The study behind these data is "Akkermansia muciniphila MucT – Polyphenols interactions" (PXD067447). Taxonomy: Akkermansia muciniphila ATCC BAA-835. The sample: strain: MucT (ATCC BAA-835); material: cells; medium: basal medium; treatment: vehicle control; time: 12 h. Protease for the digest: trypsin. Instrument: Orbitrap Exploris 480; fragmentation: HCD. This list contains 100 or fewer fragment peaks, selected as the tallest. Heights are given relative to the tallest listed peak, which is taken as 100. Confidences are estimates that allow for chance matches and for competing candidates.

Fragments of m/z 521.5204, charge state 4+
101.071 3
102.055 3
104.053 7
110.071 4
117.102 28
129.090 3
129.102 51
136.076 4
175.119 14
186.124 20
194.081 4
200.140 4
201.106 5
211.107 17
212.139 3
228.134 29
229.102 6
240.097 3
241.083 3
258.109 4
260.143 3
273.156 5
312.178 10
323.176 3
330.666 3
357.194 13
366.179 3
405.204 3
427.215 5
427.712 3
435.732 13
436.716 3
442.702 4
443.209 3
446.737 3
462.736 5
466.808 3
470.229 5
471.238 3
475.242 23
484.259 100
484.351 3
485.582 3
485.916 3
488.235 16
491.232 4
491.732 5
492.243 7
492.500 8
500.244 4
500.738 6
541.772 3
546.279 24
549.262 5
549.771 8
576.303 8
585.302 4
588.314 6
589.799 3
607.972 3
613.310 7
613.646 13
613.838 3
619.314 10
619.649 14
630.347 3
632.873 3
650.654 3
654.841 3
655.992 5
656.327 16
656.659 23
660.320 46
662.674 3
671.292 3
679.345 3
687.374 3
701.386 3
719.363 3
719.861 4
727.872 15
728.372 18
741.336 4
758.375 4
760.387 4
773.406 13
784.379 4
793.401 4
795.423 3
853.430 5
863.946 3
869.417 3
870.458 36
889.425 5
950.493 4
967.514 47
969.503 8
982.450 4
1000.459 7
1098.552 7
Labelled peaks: 175.119 (y1 +R) | 312.178 (y2 +H) | 475.242 (y3 +Y) | 546.279 (y4 +A) | 660.320 (y5 +N) | 330.666 (y5²⁺) | 773.406 (y6 +L) | 870.458 (y7 +P) | 435.732 (y7²⁺) | 967.514 (y8 +P) | 484.259 (y8²⁺) | 323.176 (y8³⁺) | 1098.552 (y9 +M) | 679.345 (y11²⁺ +MK) | 727.872 (y12²⁺ +P) | 485.582 (y12³⁺) | 863.946 (y15²⁺ +SGK) | 576.303 (y15³⁺) | 619.314 (y16³⁺ +E) | 228.134 (b2 +VQ) | 405.204 (b11³⁺) | 853.430 (y7-NH3) | 427.215 (y7-NH3²⁺) | 950.493 (y8-NH3) | 719.363 (y12-NH3²⁺) | 211.107 (b2-NH3) | 760.387 (b14-H2O²⁺) | 200.140 (a2) | 186.124 (int(GK)) | 201.106 (int(PM-CO)) | 229.102 (int(PM)) | 240.097 (int(QE-H2O)) | 258.109 (int(QE)) | 260.143 (int(MK)) | 273.156 (int(SGK)) | 357.194 (int(KPM)) | 488.235 (int(PMKM)) | 101.071 (immonium Q) | 102.055 (immonium E) | 104.053 (immonium M) | 110.071 (immonium H) | 136.076 (immonium Y) | 485.916 (y12³⁺+i) | 619.649 (y16³⁺+i) | 719.861 (y12-NH3²⁺+i) | 728.372 (y12²⁺+i)
First choice: VQESGKPMKMPPLNAYHR
Confidence in the match: near certain
Mods: none
Molecular formula: C91H147N27O25S2
Theoretical neutral mass: 2082.0503 Da
Mass error: +1.1 ppm
Share of listed intensity explained: 64%
Cleavages seen: 13 of 17
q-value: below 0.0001
Protein: KH domain-containing protein (CXT95_09190, A0A2N8HZ16)
Residues: 100-117
Organism: Akkermansia muciniphila
Observed mass: 2082.052 Da